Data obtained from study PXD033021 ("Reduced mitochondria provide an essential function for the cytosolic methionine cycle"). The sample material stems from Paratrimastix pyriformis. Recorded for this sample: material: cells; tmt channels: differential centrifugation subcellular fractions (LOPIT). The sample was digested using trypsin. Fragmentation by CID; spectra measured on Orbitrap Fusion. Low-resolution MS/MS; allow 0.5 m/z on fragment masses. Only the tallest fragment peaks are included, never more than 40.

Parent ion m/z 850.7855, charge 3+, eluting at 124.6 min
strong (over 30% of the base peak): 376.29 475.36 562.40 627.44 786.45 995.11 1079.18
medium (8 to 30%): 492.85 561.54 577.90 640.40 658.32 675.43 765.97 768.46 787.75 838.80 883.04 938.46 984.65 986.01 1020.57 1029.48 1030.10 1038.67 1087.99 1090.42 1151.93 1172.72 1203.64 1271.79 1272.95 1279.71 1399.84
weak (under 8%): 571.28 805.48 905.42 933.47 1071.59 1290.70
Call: [+229.1629]-IDLSQPTSTVQMDDDISVK[+229.1629]
Confidence: almost certain
Error: +1.8 ppm
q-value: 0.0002
From protein: EF-hand domain-containing protein (PAPYR_7501, A0ABQ8UCX7)
Explained peaks: 376.29 = y1+, 475.36 = y2+, 562.40 = y3+, 675.43 = y4+, 905.42 = y6+, 1020.57 = y7+, 1279.71 = y9+, 883.04 = y14++, 571.28 = b3+, 658.32 = b4+, 786.45 = b5+, 984.65 = b7+, 492.85 = b7++, 1071.59 = b8+, 1172.72 = b9+, 1271.79 = b10+, 1399.84 = b11+, 765.97 = b12++, 995.11 = b16++, 1038.67 = b17++, 1087.99 = b18++, 768.46 = b5-H2O+, 577.90 = b9-H2O++, 627.44 = b10-H2O++, 986.01 = b16-H2O++, 1029.48 = b17-H2O++, 1079.18 = b18-H2O++, 640.40 = y9++ or b4-H2O+, 1272.95 = b10+ 13C